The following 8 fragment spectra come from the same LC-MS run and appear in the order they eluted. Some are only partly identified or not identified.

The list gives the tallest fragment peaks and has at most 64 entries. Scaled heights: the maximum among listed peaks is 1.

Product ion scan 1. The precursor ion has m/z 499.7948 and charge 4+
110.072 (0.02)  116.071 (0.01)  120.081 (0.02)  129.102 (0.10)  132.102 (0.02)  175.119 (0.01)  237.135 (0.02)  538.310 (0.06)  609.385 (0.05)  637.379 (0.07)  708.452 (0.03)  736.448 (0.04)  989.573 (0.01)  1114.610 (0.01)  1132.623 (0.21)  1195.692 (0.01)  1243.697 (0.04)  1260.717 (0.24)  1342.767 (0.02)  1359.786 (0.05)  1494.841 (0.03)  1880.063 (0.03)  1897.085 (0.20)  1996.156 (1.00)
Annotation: immonium F at 120.081 | y1 at 175.119 | b5 at 538.310 | a6 at 609.385 | b6 at 637.379 | a7 at 708.452 | b7 at 736.448 | y10-H2O at 1114.610 | y10 at 1132.623 | y11-NH3 at 1243.697 | y11 at 1260.717 | y12-NH3 at 1342.767 | y12 at 1359.786 | y17-NH3 at 1880.063 | y17 at 1897.085 | precursor at 1996.156
Matches:
#1 VPRGQVVKGSVFLRNPSR (prob. 90%)
Precursor error: +0.5 ppm
Observed mass: 1995.150 Da

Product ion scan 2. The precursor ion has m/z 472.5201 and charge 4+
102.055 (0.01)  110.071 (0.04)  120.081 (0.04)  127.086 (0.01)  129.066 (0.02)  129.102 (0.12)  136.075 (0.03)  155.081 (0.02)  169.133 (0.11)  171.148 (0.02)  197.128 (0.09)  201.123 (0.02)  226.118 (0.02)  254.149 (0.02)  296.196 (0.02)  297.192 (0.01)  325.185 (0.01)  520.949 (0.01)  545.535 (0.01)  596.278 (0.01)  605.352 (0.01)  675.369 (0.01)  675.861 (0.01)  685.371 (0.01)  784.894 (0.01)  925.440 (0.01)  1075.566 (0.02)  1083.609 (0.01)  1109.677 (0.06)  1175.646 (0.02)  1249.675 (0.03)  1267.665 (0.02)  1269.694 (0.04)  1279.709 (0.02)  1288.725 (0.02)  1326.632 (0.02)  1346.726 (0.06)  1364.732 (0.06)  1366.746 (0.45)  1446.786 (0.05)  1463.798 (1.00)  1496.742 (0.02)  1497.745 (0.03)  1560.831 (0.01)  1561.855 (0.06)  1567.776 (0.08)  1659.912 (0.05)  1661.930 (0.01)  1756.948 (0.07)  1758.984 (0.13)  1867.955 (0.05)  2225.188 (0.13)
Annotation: immonium H at 110.071 | immonium F at 120.081 | int. GP-CO at 127.086 | b2 at 129.066 | int. GP at 155.081 | y3^2+ at 197.128 | b3 at 226.118 | int. GPV at 254.149 | int. PVV at 296.196 | a4 at 297.192 | b4 at 325.185 | y11-NH3^2+ at 675.369 | y10 at 1269.694 | y11 at 1366.746 | y12 at 1463.798 | y14 at 1661.930 | y15 at 1758.984
Matches:
#1 AGPVVPPC[Carbamidomethyl]PGRIRHFKV (prob. 99%)
Precursor error: +2.7 ppm
Observed mass: 1886.051 Da

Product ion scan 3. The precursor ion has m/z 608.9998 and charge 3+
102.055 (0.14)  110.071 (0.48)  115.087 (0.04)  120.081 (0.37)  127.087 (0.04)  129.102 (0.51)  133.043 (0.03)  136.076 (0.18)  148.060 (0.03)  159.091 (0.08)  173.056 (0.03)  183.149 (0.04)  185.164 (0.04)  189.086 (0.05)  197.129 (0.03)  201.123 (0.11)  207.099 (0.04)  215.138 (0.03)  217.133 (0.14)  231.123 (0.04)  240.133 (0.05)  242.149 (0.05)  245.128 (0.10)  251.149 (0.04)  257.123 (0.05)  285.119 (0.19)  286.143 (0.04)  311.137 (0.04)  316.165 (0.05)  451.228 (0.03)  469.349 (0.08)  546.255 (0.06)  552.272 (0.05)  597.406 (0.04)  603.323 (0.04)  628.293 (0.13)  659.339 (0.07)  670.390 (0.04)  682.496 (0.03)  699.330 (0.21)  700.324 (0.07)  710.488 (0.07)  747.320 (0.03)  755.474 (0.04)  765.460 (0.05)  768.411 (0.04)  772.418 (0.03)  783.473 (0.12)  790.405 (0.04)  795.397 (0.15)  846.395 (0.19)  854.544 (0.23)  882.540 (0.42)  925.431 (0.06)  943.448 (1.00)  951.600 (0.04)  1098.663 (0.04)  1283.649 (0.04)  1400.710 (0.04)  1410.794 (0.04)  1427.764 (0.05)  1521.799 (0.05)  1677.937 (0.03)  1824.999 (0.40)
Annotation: immonium E at 102.055 | immonium H at 110.071 | immonium F at 120.081 | y1 at 148.060 | b2 at 173.056 | int. VP at 197.129 | int. PF-CO at 217.133 | int. LQ at 242.149 | int. PF at 245.128 | int. LH at 251.149 | y2 at 285.119 | b3 at 286.143 | int. PFA at 316.165 | int. KKLV at 469.349 | int. PFATE at 546.255 | precursor-NH3^3+ at 603.323 | y5 at 628.293 | int. PFATEL at 659.339 | b6 at 670.390 | y6 at 699.330 | a7 at 755.474 | b7-H2O at 765.460 | b7 at 783.473 | y7 at 846.395 | a8 at 854.544 | b8 at 882.540 | y8-H2O at 925.431 | y8 at 943.448 | b13 at 1427.764 | b15 at 1677.937
Matches:
#1 GDLQKKLVPFATELHE (prob. 99%)
Precursor error: -0.3 ppm
Observed mass: 1823.978 Da

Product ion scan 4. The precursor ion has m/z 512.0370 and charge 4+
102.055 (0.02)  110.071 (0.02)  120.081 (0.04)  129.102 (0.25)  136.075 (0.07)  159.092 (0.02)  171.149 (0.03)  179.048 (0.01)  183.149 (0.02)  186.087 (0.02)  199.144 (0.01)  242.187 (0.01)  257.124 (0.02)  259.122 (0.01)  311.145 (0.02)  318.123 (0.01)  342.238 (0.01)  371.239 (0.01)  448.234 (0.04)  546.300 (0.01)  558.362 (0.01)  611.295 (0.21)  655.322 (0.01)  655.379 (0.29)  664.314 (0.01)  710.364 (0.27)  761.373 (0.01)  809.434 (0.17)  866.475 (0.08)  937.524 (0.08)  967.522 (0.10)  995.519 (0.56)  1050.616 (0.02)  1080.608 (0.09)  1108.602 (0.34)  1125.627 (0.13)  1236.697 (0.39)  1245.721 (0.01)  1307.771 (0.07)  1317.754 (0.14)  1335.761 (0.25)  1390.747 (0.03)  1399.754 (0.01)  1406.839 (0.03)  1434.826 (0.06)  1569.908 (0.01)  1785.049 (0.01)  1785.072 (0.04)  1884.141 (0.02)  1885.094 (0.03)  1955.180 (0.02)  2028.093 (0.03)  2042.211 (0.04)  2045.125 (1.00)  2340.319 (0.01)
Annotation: nothing assigned
Matches: unidentified
Observed mass: 2044.119 Da

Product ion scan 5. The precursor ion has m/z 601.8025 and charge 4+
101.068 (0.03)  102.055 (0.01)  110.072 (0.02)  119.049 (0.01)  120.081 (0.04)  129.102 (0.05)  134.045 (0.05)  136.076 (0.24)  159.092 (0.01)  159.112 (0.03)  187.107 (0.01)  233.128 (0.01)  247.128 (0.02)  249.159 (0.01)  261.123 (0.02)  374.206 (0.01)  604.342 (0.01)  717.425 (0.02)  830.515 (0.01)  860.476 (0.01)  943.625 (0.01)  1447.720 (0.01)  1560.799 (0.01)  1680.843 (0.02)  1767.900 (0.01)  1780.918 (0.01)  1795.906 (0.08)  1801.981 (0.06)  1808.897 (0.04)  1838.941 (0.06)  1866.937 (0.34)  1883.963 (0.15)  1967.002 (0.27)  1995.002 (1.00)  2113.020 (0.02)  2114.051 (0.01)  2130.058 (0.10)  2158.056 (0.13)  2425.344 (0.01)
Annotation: immonium E at 102.055 | immonium F at 120.081 | y1 at 134.045 | immonium Y at 136.076 | immonium W at 159.092 | a2 at 159.112 | b2 at 187.107 | y2 at 247.128 | a15 at 1767.900 | b15 at 1795.906 | a16 at 1838.941 | b16 at 1866.937 | a17 at 1967.002 | b17 at 1995.002 | a18 at 2130.058 | b18 at 2158.056
Matches:
#1 SVLKRQGYGEGFRWMAQYID (prob. 90%)
Precursor error: +0.6 ppm
Observed mass: 2403.181 Da

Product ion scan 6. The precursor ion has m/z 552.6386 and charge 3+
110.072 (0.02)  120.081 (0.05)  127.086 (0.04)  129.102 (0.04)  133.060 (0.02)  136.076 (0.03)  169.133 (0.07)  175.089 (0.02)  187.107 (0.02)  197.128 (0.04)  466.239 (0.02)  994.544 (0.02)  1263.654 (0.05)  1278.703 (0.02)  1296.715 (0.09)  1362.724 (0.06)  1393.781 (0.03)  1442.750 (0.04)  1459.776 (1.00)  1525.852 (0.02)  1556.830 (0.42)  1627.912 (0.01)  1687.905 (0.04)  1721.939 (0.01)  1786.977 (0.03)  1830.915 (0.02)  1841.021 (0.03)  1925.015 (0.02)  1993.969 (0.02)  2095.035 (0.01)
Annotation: immonium Y at 136.076 | a2 at 169.133 | b2 at 197.128 | y3 at 466.239 | y9 at 1263.654 | y10 at 1362.724 | y11-NH3 at 1442.750 | y11 at 1459.776 | y12 at 1556.830
Matches:
#1 VPPVVRWLNEQRY (prob. 90%)
Precursor error: -0.2 ppm
Observed mass: 1654.894 Da

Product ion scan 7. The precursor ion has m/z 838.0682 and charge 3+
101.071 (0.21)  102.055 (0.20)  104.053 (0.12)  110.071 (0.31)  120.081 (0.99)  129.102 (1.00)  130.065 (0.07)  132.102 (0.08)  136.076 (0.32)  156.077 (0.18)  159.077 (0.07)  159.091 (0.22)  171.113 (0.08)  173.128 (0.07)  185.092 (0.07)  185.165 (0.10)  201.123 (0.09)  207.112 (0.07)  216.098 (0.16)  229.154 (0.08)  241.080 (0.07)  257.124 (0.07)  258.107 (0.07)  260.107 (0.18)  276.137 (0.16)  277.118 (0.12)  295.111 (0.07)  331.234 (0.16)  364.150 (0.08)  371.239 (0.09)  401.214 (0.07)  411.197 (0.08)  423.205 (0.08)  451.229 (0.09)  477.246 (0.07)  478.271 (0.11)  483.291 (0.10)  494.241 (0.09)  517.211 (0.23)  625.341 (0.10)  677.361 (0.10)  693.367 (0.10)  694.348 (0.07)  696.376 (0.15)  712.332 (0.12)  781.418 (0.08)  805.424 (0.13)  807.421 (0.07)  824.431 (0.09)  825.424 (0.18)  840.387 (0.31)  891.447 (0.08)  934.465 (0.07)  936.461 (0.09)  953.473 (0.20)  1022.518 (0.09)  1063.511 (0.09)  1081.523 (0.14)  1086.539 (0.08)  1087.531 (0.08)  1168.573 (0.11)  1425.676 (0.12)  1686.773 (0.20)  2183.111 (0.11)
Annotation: immonium E at 102.055 | immonium F at 120.081 | b2 at 159.077 | immonium W at 159.091 | int. GSA at 216.098 | int. ADA at 258.107 | y7^2+ at 477.246 | y6 at 840.387 | y7-NH3 at 936.461 | y7 at 953.473 | y20-H2O^2+ at 1168.573
Matches:
#1 TGSADALVSLWDVDELVC[Carbamidomethyl]VRC[Carbamidomethyl]F (prob. 55%)
Observed mass: 2511.183 Da

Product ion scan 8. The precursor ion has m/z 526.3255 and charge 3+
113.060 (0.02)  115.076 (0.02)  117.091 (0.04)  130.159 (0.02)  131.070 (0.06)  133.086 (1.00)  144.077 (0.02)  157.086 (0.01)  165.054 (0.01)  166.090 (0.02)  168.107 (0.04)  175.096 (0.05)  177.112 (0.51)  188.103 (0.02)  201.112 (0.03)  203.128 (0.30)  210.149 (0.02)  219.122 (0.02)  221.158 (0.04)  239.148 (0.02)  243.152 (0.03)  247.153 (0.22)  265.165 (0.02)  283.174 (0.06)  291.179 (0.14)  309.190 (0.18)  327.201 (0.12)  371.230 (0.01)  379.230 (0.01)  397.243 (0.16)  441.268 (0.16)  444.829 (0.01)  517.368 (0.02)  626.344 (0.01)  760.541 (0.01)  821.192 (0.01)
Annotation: nothing assigned
Matches: no confident match
Observed mass: 1575.955 Da

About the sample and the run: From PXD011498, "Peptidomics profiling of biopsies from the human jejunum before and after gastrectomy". The sample was taken from Homo sapiens. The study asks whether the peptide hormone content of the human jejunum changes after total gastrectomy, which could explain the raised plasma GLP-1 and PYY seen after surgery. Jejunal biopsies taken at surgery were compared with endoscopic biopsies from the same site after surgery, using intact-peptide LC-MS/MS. Sample details: material: jejunum biopsy tissue; extract: peptides, guanidine HCl homogenate, acetonitrile precipitation, HLB solid phase extraction, reduced and alkylated. Enzyme: none (no digestion step). Instrument = Q Exactive.